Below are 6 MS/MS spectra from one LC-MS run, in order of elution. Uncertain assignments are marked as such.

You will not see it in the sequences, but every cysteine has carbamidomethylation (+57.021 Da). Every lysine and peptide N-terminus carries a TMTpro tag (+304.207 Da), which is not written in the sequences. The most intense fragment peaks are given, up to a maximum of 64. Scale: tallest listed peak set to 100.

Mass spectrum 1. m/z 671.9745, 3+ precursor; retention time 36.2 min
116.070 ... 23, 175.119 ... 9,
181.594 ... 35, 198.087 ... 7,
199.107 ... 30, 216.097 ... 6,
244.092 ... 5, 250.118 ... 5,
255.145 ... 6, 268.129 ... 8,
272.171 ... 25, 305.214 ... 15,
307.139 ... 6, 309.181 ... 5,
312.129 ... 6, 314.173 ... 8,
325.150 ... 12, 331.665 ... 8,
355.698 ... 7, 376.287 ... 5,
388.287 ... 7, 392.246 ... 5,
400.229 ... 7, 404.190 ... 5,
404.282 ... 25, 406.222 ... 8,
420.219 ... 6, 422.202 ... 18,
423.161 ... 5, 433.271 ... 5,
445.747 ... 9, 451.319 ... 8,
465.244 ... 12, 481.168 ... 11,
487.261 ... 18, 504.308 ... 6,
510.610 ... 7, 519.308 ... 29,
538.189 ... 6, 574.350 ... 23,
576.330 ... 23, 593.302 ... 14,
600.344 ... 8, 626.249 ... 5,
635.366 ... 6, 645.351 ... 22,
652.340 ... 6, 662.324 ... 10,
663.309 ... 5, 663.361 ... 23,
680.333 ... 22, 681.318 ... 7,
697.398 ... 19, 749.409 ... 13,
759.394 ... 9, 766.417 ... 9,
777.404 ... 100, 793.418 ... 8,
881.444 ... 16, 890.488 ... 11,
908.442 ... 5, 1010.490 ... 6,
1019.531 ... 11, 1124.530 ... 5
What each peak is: 116.070 [y1], 198.087 [int(SQ-H2O)], 199.107 [y2-H3PO4], 216.097 [int(SQ)], 244.092 [int(EGG)], 305.214 [intact tag], 376.287 [a1], 404.282 [b1], 481.168 [y4], 519.308 [b2], 538.189 [y5], 576.330 [b3], 635.366 [a4], 645.351 [b4-H2O], 663.361 [b4], 749.409 [a5], 759.394 [b5-H2O], 777.404 [b5], 890.488 [b6], 1019.531 [b7]
Proposed sequence: VDGSNLEGGSQQGPST(ph)P
P(correct): 85%
Other possibilities: VDGSNLEGGSQQGPS(ph)TP (10%)
These differ only in where the modification sits.
PTMs: phosphorylation on T16
Theoretical neutral mass: 2012.9013 Da
Organism: Mus musculus
Order not fixed by the main ion series: G8-Q12, P14-T16

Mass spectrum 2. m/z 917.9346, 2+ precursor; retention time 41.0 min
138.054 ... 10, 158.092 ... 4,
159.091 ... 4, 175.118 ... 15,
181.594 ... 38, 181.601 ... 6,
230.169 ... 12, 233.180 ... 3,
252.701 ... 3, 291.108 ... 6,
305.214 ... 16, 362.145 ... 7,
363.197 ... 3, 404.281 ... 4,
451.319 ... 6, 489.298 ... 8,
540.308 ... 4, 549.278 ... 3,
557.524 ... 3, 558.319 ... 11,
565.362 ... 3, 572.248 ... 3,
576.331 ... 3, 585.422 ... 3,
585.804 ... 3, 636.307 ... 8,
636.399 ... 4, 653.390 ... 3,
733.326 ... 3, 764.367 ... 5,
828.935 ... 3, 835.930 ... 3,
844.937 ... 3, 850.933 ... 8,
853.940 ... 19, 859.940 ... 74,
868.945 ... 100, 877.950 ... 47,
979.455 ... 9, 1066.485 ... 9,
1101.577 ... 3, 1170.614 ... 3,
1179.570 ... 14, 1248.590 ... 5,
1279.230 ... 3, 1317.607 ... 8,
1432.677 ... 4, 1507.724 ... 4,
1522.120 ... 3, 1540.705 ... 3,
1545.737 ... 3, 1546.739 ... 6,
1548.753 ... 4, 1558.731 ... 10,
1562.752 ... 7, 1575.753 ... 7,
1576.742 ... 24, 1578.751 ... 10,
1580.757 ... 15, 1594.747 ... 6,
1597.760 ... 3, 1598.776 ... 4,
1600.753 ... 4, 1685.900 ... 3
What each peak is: 158.092 [y1-NH3], 159.091 [imm W], 175.118 [y1], 305.214 [intact tag], 363.197 [y3], 489.298 [b2], 549.278 [y4], 558.319 [b3-H3PO4], 636.307 [y5], 764.367 [y6], 868.945 [prec-H3PO4++], 979.455 [y8], 1066.485 [y9], 1101.577 [b8-H3PO4], 1179.570 [y10], 1248.590 [y11-H3PO4]
Proposed sequence: PSS(ph)LSSQQSWSTR
P(correct): 98%
PTMs: phosphorylation on S3
Theoretical neutral mass: 1833.8583 Da
Organism: Mus musculus
Order not fixed by the main ion series: P1-S2, S6-Q7, S11-T12

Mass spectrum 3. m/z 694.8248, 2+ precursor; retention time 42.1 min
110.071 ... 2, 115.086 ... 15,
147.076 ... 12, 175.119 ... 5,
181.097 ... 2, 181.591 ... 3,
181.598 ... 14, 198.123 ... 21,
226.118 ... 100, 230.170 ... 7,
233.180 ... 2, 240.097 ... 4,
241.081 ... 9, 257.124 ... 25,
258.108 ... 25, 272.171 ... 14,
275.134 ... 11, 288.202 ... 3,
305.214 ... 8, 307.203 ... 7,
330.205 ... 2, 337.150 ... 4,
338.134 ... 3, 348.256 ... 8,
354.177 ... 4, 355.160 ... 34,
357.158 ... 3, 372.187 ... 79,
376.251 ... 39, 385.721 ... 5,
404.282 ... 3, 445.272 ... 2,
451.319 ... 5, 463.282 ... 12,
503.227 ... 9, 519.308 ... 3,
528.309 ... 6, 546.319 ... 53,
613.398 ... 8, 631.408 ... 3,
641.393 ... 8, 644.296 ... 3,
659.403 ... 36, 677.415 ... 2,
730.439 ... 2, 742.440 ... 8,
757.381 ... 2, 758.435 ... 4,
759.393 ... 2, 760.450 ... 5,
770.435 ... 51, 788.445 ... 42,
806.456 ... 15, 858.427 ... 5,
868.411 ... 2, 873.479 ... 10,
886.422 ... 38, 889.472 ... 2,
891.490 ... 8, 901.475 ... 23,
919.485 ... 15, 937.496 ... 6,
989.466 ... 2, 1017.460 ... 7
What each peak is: 147.076 [y1], 198.123 [int(PQ-CO)], 226.118 [int(PQ)], 257.124 [y2-H2O], 258.108 [y2-NH3], 275.134 [y2], 305.214 [intact tag], 348.256 [a1], 354.177 [y3-H2O], 355.160 [y3-NH3], 357.158 [int(MPQ)], 372.187 [y3], 376.251 [b1], 445.272 [b2-H2O], 463.282 [b2], 503.227 [y4], 546.319 [b3-H3PO4], 644.296 [b3], 659.403 [b4-H3PO4], 757.381 [b4], 788.445 [b5-H3PO4], 858.427 [a5], 868.411 [b5-H2O], 886.422 [b5], 919.485 [b6-H3PO4], 989.466 [a6], 1017.460 [b6]
Proposed sequence: AST(ph)IEMPQQ
P(correct): 98%
PTMs: phosphorylation on T3
Theoretical neutral mass: 1387.6379 Da
Organism: Mus musculus
Order not fixed by the main ion series: none

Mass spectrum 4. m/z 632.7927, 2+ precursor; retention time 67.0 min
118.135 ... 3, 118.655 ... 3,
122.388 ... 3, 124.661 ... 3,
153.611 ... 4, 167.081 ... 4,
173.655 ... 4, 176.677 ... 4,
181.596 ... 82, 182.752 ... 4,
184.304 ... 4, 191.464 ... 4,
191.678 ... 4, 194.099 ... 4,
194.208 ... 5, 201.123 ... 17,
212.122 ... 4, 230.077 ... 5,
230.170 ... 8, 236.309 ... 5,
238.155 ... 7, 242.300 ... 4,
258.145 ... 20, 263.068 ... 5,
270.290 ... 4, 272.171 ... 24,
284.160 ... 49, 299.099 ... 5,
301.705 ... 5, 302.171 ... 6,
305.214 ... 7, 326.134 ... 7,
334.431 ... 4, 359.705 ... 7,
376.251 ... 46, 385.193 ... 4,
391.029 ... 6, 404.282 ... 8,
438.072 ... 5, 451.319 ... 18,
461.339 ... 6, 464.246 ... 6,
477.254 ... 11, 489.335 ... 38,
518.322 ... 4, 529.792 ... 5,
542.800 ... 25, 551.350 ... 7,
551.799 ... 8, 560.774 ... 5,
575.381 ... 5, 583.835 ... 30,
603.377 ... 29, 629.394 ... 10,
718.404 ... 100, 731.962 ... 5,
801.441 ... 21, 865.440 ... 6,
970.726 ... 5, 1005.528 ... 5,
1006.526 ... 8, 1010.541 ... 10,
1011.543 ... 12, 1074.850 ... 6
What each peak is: 201.123 [y2-H3PO4], 299.099 [y2], 302.171 [y3-H3PO4], 305.214 [intact tag], 376.251 [b1], 461.339 [a2], 489.335 [b2], 575.381 [a3], 603.377 [b3], 718.404 [b4], 801.441 [b5-CH4SO], 865.440 [b5]
Proposed sequence: ALNDM(ox)TS(ph)I
P(correct): 95%
PTMs: oxidation on M5 and phosphorylation on S7
Theoretical neutral mass: 1263.5743 Da
Order not fixed by the main ion series: S7-I8

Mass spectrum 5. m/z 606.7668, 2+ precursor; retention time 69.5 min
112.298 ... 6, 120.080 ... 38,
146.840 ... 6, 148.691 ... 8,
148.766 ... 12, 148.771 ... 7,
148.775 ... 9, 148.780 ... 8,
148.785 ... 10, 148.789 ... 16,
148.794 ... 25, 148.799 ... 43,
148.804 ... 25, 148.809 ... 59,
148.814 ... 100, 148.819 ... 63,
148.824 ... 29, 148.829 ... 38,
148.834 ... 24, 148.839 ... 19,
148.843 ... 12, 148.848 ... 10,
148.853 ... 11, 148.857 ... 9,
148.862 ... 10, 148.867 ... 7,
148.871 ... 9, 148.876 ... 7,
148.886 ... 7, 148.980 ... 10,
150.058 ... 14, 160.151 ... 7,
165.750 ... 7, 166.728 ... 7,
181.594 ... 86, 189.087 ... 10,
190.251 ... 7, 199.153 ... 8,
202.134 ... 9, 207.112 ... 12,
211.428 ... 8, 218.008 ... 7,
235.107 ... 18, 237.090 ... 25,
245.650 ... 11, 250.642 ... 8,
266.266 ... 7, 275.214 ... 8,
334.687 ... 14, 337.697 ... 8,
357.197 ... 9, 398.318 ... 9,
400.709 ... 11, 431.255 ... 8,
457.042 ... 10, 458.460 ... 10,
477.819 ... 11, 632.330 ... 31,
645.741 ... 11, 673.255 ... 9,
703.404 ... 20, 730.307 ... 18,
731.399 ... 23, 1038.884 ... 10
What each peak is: 120.080 [imm F], 150.058 [y1], 237.090 [y2], 431.255 [b2-H3PO4], 632.330 [b4-H3PO4], 730.307 [b4], 731.399 [b5-H3PO4]
Proposed sequence: GS(ph)SNVFSM
P(correct): 50%
Other possibilities: GSS(ph)NVFSM (40%)
These differ only in where the modification sits.

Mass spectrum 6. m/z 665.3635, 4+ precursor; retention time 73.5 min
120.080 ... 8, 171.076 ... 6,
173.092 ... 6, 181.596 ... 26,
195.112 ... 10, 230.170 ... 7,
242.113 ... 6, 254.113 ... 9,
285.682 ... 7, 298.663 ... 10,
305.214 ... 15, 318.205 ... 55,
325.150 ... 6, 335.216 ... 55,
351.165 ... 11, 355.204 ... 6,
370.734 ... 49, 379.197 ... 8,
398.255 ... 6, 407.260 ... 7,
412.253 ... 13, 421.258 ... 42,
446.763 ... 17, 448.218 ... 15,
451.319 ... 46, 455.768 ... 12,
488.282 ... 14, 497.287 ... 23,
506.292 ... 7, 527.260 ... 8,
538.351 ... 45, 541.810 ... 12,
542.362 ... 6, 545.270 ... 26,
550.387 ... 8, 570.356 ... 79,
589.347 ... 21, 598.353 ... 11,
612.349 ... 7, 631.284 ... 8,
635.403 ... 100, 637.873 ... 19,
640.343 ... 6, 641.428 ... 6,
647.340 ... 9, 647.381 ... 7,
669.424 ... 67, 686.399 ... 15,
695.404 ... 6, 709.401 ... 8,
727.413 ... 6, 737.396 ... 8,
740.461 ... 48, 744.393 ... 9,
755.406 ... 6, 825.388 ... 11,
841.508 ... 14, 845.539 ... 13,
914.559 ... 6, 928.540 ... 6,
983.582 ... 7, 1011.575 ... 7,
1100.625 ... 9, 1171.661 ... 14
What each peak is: 173.092 [int(AT)], 195.112 [int(PP)], 305.214 [intact tag], 318.205 [y3++], 379.197 [int(PPPS)], 451.319 [y1], 538.351 [y2], 542.362 [a3], 570.356 [b3], 598.353 [y9-H3PO4++], 635.403 [y3], 641.428 [a4], 647.340 [y9++], 669.424 [b4], 695.404 [y11-H3PO4++], 740.461 [b5], 744.393 [y11++], 841.508 [b6], 845.539 [y5], 914.559 [y6-H3PO4], 928.540 [b7], 1011.575 [b8-H2O], 1100.625 [b9], 1171.661 [b10]
Proposed sequence: PPAVATSTAAPPPPSS(ph)PLPSK
P(correct): 90%
Other possibilities: PPAVATSTAAPPPPS(ph)SPLPSK (10%)
These differ only in where the modification sits.
PTMs: phosphorylation on S16
Theoretical neutral mass: 2657.4327 Da
Order not fixed by the main ion series: P1-A3, T8-A9, P13-S16, P17-L18

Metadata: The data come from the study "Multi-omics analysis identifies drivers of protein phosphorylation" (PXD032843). Source organism: Mus musculus. Recorded for this sample: strain: Collaborative Cross strains (mixed in multiplex); material: heart; treatment: fasted 6 hours; extract: Fe-NTA phosphopeptide enrichment; multiplexed samples: male and female mice of 58 Collaborative Cross strains plus pooled reference. Proteolysis: trypsin. Frag. method: HCD.